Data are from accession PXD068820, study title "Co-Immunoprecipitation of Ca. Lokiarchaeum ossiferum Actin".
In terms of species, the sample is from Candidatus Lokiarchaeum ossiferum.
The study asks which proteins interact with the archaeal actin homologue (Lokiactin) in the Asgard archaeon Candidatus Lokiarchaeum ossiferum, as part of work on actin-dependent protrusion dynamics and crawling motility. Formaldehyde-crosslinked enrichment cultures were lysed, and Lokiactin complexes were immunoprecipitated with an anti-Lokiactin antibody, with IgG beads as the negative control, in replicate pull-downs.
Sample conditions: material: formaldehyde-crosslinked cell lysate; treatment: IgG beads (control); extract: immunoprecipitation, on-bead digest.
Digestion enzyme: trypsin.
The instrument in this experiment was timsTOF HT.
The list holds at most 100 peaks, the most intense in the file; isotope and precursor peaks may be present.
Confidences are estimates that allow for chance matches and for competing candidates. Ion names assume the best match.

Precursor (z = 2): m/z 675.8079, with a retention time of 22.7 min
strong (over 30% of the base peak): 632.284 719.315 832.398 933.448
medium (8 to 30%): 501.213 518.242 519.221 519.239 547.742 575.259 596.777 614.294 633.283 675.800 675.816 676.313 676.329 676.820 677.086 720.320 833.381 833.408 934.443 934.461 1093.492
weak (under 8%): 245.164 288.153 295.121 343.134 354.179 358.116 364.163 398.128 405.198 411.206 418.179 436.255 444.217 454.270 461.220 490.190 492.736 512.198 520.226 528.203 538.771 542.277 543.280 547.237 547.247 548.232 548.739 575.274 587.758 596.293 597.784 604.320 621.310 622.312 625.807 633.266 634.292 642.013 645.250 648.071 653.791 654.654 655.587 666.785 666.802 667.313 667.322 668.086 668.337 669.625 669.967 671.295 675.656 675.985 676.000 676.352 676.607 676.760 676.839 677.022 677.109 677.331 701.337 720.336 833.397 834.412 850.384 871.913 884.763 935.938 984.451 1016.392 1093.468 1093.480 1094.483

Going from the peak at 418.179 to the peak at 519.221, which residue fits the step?
The observed gap, 101.042, agrees with the residue mass of threonine (T), 101.048.

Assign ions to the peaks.
364.163: y3 +C[+57.0215]GK; 518.242: y5 +PG; 575.259: y6 +G; 632.284: y7 +G; 719.315: y8 +S; 832.398: y9 +I; 933.448: y10 +T; 1093.480: y11 +C[+57.0215]; 547.237: y11++; 596.777: y12++ +V; 418.179: b4; 519.221: b5 +T; 833.381: b9; 501.213: b5-H2O; 614.294: b6-H2O; 701.337: b7-H2O; 666.802: precursor-H2O++; 675.816: precursor++; 520.226: b5 13C; 633.283: y7 13C; 634.292: y7 13C2; 676.313: precursor++ 13C; 720.320: y8 13C; 833.397: y9 13C; 833.408: y9 13C; 834.412: y9 13C2; 934.443: y10 13C

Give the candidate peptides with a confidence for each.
{"GTVC[+57.0215]TISGGPGC[+57.0215]GK": 0.99}

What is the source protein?
KaiC domain-containing protein (NEF87_000829, A0ABY6HM12), residues 26 to 39.